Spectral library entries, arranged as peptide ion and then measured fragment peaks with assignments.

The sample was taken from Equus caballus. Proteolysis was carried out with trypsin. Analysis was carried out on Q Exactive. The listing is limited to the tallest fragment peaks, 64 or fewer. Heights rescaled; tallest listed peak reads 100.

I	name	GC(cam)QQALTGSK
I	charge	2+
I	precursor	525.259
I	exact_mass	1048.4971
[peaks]
1. 897.406, int 15
2. 879.441, int 15
3. 832.449, int 26 [y8]
4. 815.428, int 29 [y8-NH3]
5. 737.368, int 13
6. 704.395, int 21 [y7]
7. 687.366, int 23 [y7-NH3]
8. 576.337, int 50 [y6]
9. 505.298, int 22 [y5]
10. 450.039, int 10
11. 392.215, int 61 [y4]
12. 311.135, int 27
13. 291.167, int 50 [y3]
14. 289.097, int 14 [int C(cam)Q]
15. 281.071, int 21
16. 253.076, int 25
17. 240.098, int 8
18. 234.145, int 16 [y2]
19. 226.119, int 16
20. 218.060, int 44 [b2]
21. 212.104, int 8
22. 201.033, int 43
23. 190.065, int 32 [a2]
24. 155.082, int 23
25. 147.113, int 41 [y1]
26. 145.097, int 16
27. 136.076, int 17
28. 133.043, int 15 [immonium C(cam)]
29. 130.087, int 20 [y1-NH3]
30. 129.103, int 37 [y1-H2O]
31. 129.066, int 15
32. 127.087, int 44
33. 127.051, int 15
34. 101.072, int 100 [immonium Q]
END
Confidence in the match: secure